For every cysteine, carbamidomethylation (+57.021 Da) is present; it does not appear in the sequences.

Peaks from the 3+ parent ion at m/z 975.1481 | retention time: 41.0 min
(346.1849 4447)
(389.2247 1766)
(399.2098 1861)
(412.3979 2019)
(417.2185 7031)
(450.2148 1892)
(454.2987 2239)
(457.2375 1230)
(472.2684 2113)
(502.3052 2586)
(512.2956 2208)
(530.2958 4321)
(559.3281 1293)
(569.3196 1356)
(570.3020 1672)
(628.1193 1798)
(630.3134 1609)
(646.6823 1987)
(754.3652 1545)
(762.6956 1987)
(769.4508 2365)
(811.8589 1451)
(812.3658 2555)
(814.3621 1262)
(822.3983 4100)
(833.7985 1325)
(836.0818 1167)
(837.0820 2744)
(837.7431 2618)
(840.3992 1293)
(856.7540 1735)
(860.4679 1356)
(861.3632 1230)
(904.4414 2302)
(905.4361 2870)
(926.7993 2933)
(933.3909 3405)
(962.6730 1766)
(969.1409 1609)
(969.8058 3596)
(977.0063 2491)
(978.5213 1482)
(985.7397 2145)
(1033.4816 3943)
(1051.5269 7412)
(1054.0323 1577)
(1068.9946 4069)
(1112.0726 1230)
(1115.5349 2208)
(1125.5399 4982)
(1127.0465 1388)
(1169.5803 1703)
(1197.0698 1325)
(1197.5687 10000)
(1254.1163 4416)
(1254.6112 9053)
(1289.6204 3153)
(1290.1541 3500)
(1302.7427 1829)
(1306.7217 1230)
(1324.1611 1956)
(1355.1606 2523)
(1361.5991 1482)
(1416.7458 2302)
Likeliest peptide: TLMALGSLAVTKN[Deamidated]DGHYRGDPNWFMK (85%)
Chemical formula: C130H199N35O38S2; Error: +2.3 ppm; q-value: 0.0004; Precursor neutral mass: 2922.422 Da
Peak assignments: 822.3983 -> y_6, 811.8589 -> y_13^2+, 1033.4816 -> y_17^2+, 1068.9946 -> y_18^2+, 1125.5399 -> y_19^2+, 1197.5687 -> y_21^2+, 1254.1163 -> y_22^2+, 1289.6204 -> y_23^2+, 1355.1606 -> y_24^2+, 346.1849 -> b_3, 417.2185 -> b_4, 530.2958 -> b_5, 1416.7458 -> b_14, 1051.5269 -> b_20^2+, 399.2098 -> b_4-H2O, 512.2956 -> b_5-H2O, 569.3196 -> b_6-H2O, 389.2247 -> a_4, 502.3052 -> a_5, 969.1409 -> prec-H2O^3+, 812.3658 -> y_13^2+ iso1, 1254.6112 -> y_22^2+ iso1

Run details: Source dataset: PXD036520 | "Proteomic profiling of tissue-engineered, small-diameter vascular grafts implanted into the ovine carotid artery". The sample comes from Ovis aries. The peptides result from digestion with trypsin. Instrument = timsTOF Pro.